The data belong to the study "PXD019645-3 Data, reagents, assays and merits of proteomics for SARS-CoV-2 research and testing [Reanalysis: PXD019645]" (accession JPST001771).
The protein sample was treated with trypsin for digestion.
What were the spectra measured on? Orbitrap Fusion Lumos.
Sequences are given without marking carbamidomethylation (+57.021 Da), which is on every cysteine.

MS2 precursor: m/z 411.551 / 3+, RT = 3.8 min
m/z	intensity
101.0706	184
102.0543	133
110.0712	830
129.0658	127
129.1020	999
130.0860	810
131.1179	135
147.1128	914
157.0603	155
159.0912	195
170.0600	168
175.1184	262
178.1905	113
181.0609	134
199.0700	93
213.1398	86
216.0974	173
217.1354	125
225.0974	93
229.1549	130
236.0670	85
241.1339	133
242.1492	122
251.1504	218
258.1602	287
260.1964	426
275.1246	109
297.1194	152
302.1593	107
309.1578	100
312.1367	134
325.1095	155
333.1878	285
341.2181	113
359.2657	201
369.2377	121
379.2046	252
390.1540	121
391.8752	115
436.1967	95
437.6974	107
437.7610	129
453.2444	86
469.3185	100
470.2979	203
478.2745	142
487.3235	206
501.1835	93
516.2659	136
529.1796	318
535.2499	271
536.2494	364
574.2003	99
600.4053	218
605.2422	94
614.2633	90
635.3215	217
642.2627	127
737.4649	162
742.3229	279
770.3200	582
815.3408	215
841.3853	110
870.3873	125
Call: NEDHHLQVLK
How sure: high, 99%
Modifications: none; Matched intensity: 48%; Bonds covered: 7 of 9; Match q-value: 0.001; Precursor neutral mass: 1231.631 Da
Assignments:
* 147.1128 = y1+
* 260.1964 = y2+
* 359.2657 = y3+
* 487.3235 = y4+
* 600.4053 = y5+
* 737.4649 = y6+
* 369.2377 = y6++
* 437.7610 = y7++
* 437.6974 = b7++
* 129.1020 = y1-H2O+
* 130.0860 = y1-NH3+
* 470.2979 = y4-NH3+
* 535.2499 = b9-NH3++
* 216.0974 = a2+
* 341.2181 = LQV internal
* 390.1540 = DHH internal
* 478.2745 = HLQV internal
* 516.2659 = HHLQ internal
* 101.0706 = imm. Q
* 102.0543 = imm. E
* 110.0712 = imm. H